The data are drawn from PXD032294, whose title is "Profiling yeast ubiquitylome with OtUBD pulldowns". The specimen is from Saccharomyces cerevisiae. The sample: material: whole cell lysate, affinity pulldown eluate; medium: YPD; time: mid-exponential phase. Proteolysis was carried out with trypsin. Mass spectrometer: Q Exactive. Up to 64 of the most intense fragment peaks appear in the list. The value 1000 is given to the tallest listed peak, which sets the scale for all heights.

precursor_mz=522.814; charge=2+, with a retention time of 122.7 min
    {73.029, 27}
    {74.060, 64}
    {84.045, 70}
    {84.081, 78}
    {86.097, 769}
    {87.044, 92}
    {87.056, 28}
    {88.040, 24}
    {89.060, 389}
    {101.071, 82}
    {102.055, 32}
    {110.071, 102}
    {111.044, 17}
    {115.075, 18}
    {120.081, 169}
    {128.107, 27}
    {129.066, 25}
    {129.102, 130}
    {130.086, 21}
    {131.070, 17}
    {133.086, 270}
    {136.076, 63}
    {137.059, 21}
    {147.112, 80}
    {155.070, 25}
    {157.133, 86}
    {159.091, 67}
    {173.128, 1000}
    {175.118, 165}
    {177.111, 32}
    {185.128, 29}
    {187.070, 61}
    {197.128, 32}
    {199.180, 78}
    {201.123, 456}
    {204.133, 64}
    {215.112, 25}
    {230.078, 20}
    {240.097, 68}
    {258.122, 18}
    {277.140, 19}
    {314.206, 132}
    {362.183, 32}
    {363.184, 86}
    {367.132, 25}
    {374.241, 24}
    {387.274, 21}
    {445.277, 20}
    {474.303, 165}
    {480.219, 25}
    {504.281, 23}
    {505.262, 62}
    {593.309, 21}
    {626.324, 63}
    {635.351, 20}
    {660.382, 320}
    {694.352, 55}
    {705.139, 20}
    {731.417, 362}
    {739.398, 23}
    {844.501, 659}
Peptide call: TVLAWSVIR [near certain, 99%]
Molecular formula: C49H81N13O12; Bond coverage: 6 of 8; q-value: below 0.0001; Source protein: Uridine permease (FUI1, P38196); Organism: Saccharomyces cerevisiae; Observed mass: 1043.613 Da; Residues the ladder does not order: T1-V2, V7-I8
Peaks accounted for: 175.12 y1, 387.27 y3, 474.30 y4, 660.38 y5, 731.42 y6, 844.50 y7, 201.12 b2, 314.21 b3, 74.06 a1, 173.13 a2, 157.13 int. LA-28, 185.13 int. LA, 258.12 int. AW, 86.10 L/I immonium, 159.09 W immonium